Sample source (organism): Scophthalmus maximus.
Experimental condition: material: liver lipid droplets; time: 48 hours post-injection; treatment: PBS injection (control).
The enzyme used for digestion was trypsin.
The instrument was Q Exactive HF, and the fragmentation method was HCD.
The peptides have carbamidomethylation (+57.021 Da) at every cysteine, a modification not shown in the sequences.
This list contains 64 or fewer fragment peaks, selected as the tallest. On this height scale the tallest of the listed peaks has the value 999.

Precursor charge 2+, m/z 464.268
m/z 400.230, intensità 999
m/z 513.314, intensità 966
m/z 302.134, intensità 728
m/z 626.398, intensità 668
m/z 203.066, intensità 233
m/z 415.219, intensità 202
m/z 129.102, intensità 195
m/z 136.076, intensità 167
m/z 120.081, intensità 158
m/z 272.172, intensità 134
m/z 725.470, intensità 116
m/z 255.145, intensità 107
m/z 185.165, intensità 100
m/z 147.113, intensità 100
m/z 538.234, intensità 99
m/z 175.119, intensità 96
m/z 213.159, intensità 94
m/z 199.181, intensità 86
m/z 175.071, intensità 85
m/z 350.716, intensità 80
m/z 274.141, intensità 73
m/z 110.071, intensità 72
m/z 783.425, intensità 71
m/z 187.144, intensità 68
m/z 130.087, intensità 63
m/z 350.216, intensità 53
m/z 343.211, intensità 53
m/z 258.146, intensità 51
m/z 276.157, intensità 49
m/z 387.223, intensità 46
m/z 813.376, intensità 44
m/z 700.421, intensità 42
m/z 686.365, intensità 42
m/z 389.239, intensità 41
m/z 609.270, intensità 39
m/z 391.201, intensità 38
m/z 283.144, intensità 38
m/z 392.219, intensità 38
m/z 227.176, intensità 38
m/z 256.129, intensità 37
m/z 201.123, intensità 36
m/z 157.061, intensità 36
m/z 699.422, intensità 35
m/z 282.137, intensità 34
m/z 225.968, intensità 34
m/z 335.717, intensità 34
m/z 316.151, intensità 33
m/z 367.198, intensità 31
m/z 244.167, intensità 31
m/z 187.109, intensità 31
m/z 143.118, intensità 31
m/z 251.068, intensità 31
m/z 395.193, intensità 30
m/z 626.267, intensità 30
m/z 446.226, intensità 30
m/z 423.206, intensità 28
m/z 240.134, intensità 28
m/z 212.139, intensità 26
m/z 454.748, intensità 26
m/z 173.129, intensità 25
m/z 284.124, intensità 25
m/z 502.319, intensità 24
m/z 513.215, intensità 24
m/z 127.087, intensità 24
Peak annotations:
y4	400.230
y5	513.314
b3	302.134
y6	626.398
b2	203.066
b4	415.219
y2	272.172
y7	725.470
y2-17	255.145
int(VL-28)	185.165
y1	175.119
int(VL)	213.159
int(LI-28)	199.181
a2	175.071
a3	274.141
y3	343.211
a4	387.223
int(LI)	227.176
b3-18	284.124
Peptide matches:
#1 SDVLIGAPR | almost certain
Modifications: none | Formula: C40H70N12O13 | Intensity explained: 68% | Cleavages seen: 7 of 8 | Order not shown by the fragments: S1-D2